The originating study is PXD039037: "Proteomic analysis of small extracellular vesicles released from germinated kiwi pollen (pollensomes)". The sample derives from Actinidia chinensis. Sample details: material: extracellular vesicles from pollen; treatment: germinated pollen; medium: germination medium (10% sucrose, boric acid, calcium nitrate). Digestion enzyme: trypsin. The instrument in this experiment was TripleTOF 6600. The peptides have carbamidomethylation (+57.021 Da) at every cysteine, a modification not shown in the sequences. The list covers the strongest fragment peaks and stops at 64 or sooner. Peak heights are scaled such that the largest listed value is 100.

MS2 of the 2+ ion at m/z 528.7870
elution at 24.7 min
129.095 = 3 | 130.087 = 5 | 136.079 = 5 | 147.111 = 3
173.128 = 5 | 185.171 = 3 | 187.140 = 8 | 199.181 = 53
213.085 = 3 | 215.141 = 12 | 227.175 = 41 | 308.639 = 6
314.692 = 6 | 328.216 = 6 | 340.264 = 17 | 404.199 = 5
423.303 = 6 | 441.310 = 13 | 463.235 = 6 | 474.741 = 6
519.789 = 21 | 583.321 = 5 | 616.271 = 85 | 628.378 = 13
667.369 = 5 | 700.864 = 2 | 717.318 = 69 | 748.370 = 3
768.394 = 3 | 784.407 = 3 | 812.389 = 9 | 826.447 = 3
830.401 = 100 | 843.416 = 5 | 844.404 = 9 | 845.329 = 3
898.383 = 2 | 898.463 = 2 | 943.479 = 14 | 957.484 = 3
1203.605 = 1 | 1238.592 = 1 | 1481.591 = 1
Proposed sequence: ILLTPDDNR [very high, 99%]
Chemical formula: C45H77N13O16 | Calculated mass: 1055.5611 Da | Explained intensity: 79% | Source protein: Armadillo repeat-containing protein (CEY00_Acc11205, A0A2R6R1Q6) | Protein positions: 224-232 | Organism: Actinidia chinensis | Order not fixed by the main ion series: P5-R9
Ions assigned:
129.095 = 3 ? | 130.087 = 5 ? | 136.079 = 5 ? | 147.111 = 3 ?
173.128 = 5 ? | 185.171 = 3 ? | 187.140 = 8 ? | 199.181 = 53 a2
213.085 = 3 ? | 215.141 = 12 LT internal | 227.175 = 41 b2 | 308.639 = 6 y5++
314.692 = 6 ? | 328.216 = 6 ? | 340.264 = 17 b3 | 404.199 = 5 ?
423.303 = 6 b4-H2O | 441.310 = 13 b4 | 463.235 = 6 y8-H2O++ | 474.741 = 6 ?
519.789 = 21 parent-H2O++ | 583.321 = 5 ? | 616.271 = 85 y5 | 628.378 = 13 ?
667.369 = 5 ? | 700.864 = 2 ? | 717.318 = 69 y6 | 748.370 = 3 ?
768.394 = 3 ? | 784.407 = 3 ? | 812.389 = 9 y7-H2O | 826.447 = 3 ?
830.401 = 100 y7 | 843.416 = 5 ? | 844.404 = 9 ? | 845.329 = 3 ?
898.383 = 2 ? | 898.463 = 2 ? | 943.479 = 14 y8 | 957.484 = 3 ?
1203.605 = 1 ? | 1238.592 = 1 ? | 1481.591 = 1 ?